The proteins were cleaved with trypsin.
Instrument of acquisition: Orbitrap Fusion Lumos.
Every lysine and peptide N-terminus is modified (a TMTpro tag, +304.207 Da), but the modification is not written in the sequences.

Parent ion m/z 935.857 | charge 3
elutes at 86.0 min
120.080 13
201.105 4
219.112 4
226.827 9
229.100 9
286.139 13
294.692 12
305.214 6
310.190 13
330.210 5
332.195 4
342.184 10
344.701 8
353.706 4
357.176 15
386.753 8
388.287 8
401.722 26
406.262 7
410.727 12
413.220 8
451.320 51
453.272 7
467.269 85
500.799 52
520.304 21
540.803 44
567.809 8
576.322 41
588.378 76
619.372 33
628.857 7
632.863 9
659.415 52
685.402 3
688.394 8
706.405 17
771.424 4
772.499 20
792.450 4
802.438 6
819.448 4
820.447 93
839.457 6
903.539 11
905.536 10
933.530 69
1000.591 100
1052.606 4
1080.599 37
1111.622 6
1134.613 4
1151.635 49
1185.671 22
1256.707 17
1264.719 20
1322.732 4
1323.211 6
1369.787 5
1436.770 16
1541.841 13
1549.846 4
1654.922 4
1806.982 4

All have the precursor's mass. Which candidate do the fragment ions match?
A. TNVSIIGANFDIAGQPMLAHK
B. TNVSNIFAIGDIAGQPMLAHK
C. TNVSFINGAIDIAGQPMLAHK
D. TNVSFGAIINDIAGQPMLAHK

Pick B, TNVSNIFAIGDIAGQPMLAHK.

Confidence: 99%
Ions assigned: 120.080 (Imm-F); 201.105 (PM-CO internal); 219.112 (FA internal); 229.100 (PM internal); 286.139 (IGD internal); 294.692 (y(2)++); 305.214 (cleaved tag); 330.210 (y(3)++); 332.195 (IFA internal); 342.184 (PML internal); 357.176 (AIGD internal); 386.753 (y(4)++); 406.262 (b(1)); 413.220 (PMLA internal); 451.320 (y(1)); 500.799 (y(6)++); 520.304 (b(2)); 588.378 (y(2)); 619.372 (b(3)); 628.857 (y(9)++); 659.415 (y(3)); 685.402 (y(10)++); 688.394 (b(4)-H2O); 706.405 (b(4)); 771.424 (y(12)++); 772.499 (y(4)); 792.450 (a(5)); 802.438 (b(5)-H2O); 819.448 (y(13)-NH3++); 820.447 (b(5)); 903.539 (y(5)); 905.536 (a(6)); 933.530 (b(6)); 1000.591 (y(6)); 1052.606 (a(7)); 1080.599 (b(7)); 1111.622 (y(7)-NH3); 1134.613 (b(8)-NH3); 1151.635 (b(8)); 1185.671 (y(8)); 1256.707 (y(9)); 1264.719 (b(9)); 1369.787 (y(10)); 1436.770 (b(11)); 1541.841 (y(12)); 1549.846 (b(12)); 1654.922 (y(13))